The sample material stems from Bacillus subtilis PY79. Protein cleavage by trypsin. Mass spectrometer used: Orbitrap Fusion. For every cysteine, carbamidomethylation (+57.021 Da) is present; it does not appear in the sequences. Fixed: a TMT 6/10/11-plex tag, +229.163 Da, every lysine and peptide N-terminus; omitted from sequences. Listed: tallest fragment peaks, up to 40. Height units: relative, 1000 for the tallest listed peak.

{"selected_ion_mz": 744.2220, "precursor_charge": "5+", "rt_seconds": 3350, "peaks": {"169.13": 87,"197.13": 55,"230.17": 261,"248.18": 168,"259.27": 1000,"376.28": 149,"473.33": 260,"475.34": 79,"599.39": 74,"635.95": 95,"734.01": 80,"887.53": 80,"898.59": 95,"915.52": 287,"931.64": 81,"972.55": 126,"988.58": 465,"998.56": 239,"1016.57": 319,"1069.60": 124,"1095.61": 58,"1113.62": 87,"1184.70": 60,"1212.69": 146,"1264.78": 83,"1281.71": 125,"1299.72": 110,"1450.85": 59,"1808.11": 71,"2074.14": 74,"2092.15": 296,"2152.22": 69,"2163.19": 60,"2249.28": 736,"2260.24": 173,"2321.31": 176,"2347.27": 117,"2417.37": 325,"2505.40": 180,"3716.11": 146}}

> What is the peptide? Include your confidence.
{"RVQSTNTPVSPAPSEEKGEWFTKPK": "confident"}

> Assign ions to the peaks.
376.28 y1, 473.33 y2, 931.64 y4, 1264.78 y6, 1450.85 y8, 1808.11 y9, 2321.31 y14, 2505.40 y16, 915.52 b6, 1016.57 b7, 1113.62 b8, 1212.69 b9, 1299.72 b10, 998.56 b7-H2O, 1095.61 b8-H2O, 1281.71 b10-H2O, 887.53 a6, 988.58 a7, 1184.70 a9, 230.17 whole tag

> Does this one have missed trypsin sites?
2 missed, following R1 and K17.

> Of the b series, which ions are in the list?
b6, b7, b8, b9 and b10.